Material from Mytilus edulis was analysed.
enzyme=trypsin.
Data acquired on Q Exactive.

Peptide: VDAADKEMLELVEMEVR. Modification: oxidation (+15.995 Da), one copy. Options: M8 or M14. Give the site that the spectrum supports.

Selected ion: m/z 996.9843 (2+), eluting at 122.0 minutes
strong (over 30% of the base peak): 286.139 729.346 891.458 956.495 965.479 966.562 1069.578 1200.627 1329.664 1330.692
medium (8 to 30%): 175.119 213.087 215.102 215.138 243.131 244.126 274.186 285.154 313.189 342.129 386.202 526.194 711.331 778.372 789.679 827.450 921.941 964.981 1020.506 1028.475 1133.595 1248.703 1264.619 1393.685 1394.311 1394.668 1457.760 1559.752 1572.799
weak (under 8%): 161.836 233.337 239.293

The modification must be on M14, not on M8, to fit y7 at 891.458, y8 at 1020.506 and y9 at 1133.595. Assigned site M14: VDAADKEMLELVEM[Oxidation]EVR.

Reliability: 99%
Peak identities:
- 1200.627: y10-CH4SO
- 1329.664: y11-CH4SO
- 729.346: b7
- 286.139: b3
- 891.458: y7
- 215.102: b2
- 1264.619: y10
- 1020.506: y8
- 1133.595: y9
- 964.981: precursor-CH4SO²⁺
- 1393.685: y11
- 711.331: b7-H2O
- 1572.799: y13-CH4SO
- 778.372: y6
- 1457.760: y12-CH4SO
- 386.202: y3-NH3
- 274.186: y2
- 175.119: y1